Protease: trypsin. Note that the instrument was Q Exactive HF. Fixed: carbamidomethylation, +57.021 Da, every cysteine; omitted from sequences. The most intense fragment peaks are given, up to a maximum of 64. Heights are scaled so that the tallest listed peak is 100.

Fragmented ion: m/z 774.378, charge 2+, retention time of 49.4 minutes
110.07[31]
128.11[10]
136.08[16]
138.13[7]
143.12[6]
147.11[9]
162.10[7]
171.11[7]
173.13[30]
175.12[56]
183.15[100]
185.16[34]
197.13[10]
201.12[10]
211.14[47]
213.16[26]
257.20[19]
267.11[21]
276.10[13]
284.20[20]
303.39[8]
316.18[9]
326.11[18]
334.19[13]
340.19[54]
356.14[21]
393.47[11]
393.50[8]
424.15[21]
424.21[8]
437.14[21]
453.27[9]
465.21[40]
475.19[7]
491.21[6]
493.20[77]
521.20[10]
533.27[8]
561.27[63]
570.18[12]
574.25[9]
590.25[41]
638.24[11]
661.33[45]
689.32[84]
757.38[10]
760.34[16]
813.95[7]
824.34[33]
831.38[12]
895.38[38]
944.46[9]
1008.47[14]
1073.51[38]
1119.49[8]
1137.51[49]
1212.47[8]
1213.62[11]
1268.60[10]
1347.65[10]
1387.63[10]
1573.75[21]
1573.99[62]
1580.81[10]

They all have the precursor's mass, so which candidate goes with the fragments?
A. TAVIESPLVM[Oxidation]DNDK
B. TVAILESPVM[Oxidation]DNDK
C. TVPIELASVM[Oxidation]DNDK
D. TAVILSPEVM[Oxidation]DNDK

Candidate C.

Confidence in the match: 90%
Peak assignments:
147.11 → y1
173.13 → a2
201.12 → b2
491.21 → y4
574.25 → y5-CH4SO
638.24 → y5
760.34 → y7-CH4SO
824.34 → y7
831.38 → y8-CH4SO
895.38 → y8
944.46 → y9-CH4SO
1008.47 → y9
1073.51 → y10-CH4SO
1119.49 → y10-H2O
1137.51 → y10
1347.65 → y12